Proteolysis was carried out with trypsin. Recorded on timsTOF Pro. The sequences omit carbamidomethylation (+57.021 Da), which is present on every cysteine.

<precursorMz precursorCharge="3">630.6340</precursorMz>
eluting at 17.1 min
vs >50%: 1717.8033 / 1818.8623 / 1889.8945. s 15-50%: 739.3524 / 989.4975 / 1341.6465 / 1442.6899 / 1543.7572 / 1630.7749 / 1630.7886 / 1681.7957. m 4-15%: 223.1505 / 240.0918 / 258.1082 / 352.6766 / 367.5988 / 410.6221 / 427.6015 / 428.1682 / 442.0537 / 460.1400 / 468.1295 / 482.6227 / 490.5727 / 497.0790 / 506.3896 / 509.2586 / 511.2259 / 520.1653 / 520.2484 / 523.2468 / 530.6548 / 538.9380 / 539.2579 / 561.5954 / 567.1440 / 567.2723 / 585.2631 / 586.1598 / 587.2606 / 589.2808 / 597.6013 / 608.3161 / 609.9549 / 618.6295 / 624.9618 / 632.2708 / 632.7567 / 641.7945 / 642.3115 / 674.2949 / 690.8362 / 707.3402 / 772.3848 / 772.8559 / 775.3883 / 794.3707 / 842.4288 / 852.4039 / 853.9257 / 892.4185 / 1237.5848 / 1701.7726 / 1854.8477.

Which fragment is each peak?
ion	m/z
y15	1717.80
precursor	1889.89
y16	1818.86
y6	739.35
y13	1543.76
y12	1442.69
y8	989.50
y14	1630.77
y11	1341.65
y13²⁺	772.38
y10-NH3	1237.58
b12²⁺	641.79
y5	608.32
precursor-NH3³⁺	624.96
b11-H2O²⁺	567.27
b10-NH3²⁺	511.23

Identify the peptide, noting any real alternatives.
ATSSTTSQHHIMGVYNR
Confidence in the match: 99%

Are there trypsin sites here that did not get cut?
No missed cleavages.

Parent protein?
Acetylornithine aminotransferase 2 (argD2, Q9A652), residues 4 to 20.

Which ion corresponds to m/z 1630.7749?
What appears at m/z 1630.7749 is y14, namely the last 14 residues (STTSQHHIMGVYNR), charge 1+.